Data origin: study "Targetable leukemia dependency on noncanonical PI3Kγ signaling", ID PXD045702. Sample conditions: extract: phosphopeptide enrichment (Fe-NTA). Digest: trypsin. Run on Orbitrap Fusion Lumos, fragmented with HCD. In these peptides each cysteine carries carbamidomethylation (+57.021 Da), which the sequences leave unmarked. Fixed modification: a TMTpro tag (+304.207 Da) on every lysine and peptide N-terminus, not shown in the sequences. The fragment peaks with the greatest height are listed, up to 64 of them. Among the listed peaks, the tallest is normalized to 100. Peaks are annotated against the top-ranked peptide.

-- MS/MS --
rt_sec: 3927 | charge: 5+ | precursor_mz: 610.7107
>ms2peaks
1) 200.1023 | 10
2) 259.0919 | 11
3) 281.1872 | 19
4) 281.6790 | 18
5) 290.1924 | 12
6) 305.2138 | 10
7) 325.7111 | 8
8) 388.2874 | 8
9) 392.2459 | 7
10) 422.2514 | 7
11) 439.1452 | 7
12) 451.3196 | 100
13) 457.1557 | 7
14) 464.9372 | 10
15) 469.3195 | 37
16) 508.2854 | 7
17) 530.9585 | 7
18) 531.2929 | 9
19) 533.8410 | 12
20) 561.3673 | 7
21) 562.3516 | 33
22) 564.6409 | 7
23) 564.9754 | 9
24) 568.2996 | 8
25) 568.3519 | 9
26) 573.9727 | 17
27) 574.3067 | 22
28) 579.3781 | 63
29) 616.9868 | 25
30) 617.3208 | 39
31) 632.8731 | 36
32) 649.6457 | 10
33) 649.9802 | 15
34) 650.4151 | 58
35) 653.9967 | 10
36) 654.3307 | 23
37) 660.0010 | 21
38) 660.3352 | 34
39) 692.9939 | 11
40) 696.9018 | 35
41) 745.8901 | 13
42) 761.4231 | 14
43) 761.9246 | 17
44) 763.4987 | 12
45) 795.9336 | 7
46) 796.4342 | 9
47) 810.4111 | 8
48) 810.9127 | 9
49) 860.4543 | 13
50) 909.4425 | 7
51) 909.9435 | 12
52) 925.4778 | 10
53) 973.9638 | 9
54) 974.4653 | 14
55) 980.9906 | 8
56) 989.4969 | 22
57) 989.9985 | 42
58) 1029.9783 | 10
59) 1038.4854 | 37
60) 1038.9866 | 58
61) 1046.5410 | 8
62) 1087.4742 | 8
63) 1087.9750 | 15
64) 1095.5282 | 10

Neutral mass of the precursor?
It comes to 3048.517 Da, via (m/z − 1.00728) × 5.

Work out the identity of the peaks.
- 451.32: y_1
- 579.38: y_2
- 290.19: y_2^2+
- 650.42: y_3
- 325.71: y_3^2+
- 763.50: y_4
- 392.25: b_1
- 469.32: b_3^2+
- 533.84: b_4^2+
- 745.89: b_7^2+
- 810.41: b_8^2+
- 1087.47: b_12^2+
- 561.37: y_2-18
- 562.35: y_2-17
- 281.68: y_2-17^2+
- 568.35: b_5-98^2+
- 632.87: b_6-98^2+
- 696.90: b_7-98^2+
- 761.42: b_8-98^2+
- 909.44: b_10-98^2+
- 973.96: b_11-98^2+
- 1038.49: b_12-98^2+
- 200.10: internal AQ
- 259.09: internal EE
- 305.21: cleaved tag
- 761.92: b_8-98^2+ 13C
- 810.91: b_8^2+ 13C
- 909.94: b_10-98^2+ 13C
- 974.47: b_11-98^2+ 13C
- 1038.99: b_12-98^2+ 13C
- 1087.98: b_12^2+ 13C

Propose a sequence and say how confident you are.
SLKES(+79.97)EQES(+79.97)EEEILAQK
Reliability: 0.99

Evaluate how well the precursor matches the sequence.
The expected m/z is 610.7098, making the error +1.4 ppm.